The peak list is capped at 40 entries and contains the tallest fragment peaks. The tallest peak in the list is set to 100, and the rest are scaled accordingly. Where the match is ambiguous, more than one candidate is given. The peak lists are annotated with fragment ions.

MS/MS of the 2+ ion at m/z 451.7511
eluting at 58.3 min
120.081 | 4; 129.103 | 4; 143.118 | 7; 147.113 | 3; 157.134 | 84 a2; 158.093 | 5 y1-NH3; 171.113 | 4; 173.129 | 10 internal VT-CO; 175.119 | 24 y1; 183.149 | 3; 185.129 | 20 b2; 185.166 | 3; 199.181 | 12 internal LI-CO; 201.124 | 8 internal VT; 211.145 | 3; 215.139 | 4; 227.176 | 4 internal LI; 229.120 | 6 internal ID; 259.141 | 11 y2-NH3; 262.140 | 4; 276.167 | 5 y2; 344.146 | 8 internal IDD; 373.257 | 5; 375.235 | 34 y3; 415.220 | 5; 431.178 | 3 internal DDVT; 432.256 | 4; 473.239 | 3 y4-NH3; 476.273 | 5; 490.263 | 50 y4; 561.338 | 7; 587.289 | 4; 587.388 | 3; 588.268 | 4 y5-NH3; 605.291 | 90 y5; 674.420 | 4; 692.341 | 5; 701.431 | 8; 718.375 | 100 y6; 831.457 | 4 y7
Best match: ALIDDVTR (very high, 99%)
Elemental formula: C38H67N11O14
Calculated monoisotopic mass: 901.4869 Da
Error: +0.8 ppm
Intensity explained: 84%
Bond coverage: 7 of 7
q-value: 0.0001
Protein: Protein RecA (recA, P9WHJ3)
Residues: 393-400
Precursor neutral mass: 901.488 Da

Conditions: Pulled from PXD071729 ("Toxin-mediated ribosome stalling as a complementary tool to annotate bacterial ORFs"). Sample from Mycobacterium tuberculosis H37Rv. The sample was digested using trypsin. These spectra were measured on Orbitrap Eclipse.